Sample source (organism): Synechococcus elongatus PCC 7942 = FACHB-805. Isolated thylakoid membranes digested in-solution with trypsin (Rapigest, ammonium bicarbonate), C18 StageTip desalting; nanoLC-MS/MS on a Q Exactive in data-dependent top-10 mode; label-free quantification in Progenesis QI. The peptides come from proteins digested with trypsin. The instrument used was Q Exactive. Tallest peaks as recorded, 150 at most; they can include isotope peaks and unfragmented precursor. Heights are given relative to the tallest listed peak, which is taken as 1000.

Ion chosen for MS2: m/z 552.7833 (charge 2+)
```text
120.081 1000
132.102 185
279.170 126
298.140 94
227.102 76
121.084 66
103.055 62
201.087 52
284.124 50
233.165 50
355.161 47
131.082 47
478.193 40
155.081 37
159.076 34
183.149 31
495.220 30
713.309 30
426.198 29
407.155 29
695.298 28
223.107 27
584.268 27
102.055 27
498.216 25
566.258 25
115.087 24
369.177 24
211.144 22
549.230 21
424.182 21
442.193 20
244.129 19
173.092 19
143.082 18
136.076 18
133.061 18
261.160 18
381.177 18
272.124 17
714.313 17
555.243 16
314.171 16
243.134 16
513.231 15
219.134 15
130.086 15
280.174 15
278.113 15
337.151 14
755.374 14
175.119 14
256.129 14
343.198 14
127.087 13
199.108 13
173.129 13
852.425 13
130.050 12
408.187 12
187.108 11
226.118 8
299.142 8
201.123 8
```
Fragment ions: immonium E 102.055; internal-AA-CO 115.087; immonium F 120.081; immonium F isotope 121.084; internal-GP-CO 127.087; a2+ 131.082; y1+ 132.102; internal-AA 143.082; internal-GP 155.081; b2+ 159.076; internal-EA-CO 173.092; internal-PE-CO 199.108; internal-EA 201.087; internal-AGP 226.118; internal-PE 227.102; internal-EL 243.134; y2-H2O+ 261.160; internal-EAA 272.124; y2+ 279.170; y2+ isotope 280.174; internal-GPE 284.124; internal-PEA 298.140; internal-PEA isotope 299.142; internal-AEL 314.171; internal-AGPE 355.161; internal-PEAA 369.177; b5-H2O+ 424.182; b5+ 442.193; b6-H2O+ 495.220; internal-PEAAE 498.216; b6+ 513.231; b7-H2O+ 566.258; b7+ 584.268; b8-H2O+ 695.298; b8+ 713.309; b8+ isotope 714.313
Interpretation: SAGPEAAELFL (99%)
Modifications: none | Monoisotopic mass: 1103.5499 Da | Taxon: Synechococcus elongatus | Neutral mass: 1103.552 Da | Residues the ladder does not order: S1-A2, G3-E5